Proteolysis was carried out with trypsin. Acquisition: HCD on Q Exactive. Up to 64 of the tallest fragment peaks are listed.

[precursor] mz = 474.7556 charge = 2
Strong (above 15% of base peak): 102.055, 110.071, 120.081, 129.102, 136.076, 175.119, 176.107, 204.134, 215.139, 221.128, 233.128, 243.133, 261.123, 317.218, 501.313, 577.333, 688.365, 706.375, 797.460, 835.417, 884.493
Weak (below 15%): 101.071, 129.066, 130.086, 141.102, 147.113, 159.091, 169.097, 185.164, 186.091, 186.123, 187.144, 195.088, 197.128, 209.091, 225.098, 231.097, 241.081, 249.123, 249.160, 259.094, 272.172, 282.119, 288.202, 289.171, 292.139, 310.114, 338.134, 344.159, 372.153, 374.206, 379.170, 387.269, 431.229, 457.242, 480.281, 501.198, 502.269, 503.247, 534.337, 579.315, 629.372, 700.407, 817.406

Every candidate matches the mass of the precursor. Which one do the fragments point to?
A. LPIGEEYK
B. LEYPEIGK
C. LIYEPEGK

B, i.e. LEYPEIGK.

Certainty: fairly high, 95%
Explained peaks: a(2) at 215.14, b(2) at 243.13, y(3) at 317.22, immonium Y at 136.08, y(2) at 204.13, y(6)-H2O at 688.37, y(1)-H2O at 129.10, immonium E at 102.06, y(7) at 835.42, y(6) at 706.38, y(1) at 147.11, y(7)-H2O at 817.41, y(1)-NH3 at 130.09, y(2)-H2O at 186.12, b(4) at 503.25